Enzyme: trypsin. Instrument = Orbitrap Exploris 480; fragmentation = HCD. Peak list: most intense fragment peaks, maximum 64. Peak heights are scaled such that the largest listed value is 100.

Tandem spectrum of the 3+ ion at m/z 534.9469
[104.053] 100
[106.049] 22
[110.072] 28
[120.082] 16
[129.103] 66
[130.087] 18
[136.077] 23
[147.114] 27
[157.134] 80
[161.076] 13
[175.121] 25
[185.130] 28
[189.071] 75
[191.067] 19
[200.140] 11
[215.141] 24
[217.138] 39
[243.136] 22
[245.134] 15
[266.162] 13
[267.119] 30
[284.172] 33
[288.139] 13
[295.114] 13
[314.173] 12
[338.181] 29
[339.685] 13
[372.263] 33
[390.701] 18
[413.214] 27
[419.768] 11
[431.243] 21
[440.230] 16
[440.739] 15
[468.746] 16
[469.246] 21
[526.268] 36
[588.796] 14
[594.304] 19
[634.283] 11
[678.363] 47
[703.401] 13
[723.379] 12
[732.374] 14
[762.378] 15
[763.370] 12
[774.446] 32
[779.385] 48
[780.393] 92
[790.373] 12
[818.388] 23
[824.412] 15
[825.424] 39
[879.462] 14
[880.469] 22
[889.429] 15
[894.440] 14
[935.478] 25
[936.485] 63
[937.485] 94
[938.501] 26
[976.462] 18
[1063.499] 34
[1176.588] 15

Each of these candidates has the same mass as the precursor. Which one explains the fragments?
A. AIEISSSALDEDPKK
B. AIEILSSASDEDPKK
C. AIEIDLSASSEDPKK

The answer is AIEILSSASDEDPKK, option B. Matched b and y ion counts: 6 for A, 10 for B and 6 for C.

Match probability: 0.99
Fragment annotation:
129.103,y1-H2O
130.087,y1-NH3
147.114,y1
157.134,a2
185.130,b2
314.173,b3
372.263,y3
588.796,y11²⁺
818.388,y7
889.429,y8
976.462,y9
1063.499,y10
1176.588,y11
Probable co-eluting peptide: MGVGQYFHK/2 at m/z 533.76, with b2 189.071, y2 284.172, b3 288.139, y3 431.243, y4 594.304, y6 779.385, y8 935.478